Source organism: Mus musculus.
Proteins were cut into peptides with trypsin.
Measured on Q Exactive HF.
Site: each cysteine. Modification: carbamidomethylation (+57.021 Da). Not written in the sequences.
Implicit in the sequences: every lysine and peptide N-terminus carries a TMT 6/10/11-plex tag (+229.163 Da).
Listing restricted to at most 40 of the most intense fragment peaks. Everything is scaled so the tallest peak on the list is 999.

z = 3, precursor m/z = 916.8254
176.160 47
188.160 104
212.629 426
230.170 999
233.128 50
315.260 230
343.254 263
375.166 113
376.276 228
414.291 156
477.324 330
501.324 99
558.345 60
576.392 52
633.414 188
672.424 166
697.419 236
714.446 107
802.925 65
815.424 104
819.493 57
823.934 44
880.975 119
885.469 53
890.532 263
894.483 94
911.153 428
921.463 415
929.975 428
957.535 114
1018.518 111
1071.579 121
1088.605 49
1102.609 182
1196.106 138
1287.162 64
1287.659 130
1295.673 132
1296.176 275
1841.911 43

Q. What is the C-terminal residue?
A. K, that is, lysine.

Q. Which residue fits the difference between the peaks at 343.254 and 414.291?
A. A gap of 71.037 fits alanine (A), residue mass 71.037.

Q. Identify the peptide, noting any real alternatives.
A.
  IASGRPYNPSMSRPDAWGVTK [0.99]

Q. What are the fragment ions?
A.
* 230.17 = cleaved tag
* 315.26 = a1+
* 343.25 = b1+
* 375.17 = int. PYN
* 376.28 = y1+
* 414.29 = b2+
* 477.32 = y2+
* 501.32 = b3+
* 558.35 = b4+
* 576.39 = y3+
* 633.41 = y4+
* 697.42 = b5-NH3+
* 714.45 = b5+
* 815.42 = b13-NH3++
* 819.49 = y5+
* 823.93 = b13++
* 890.53 = y6+
* 911.15 = p-NH3+++
* 921.46 = b15-NH3++
* 929.98 = b15++
* 957.54 = b7-NH3+
* 1071.58 = b8-NH3+
* 1088.61 = b8+
* 1102.61 = y8+
* 1841.91 = b15-NH3+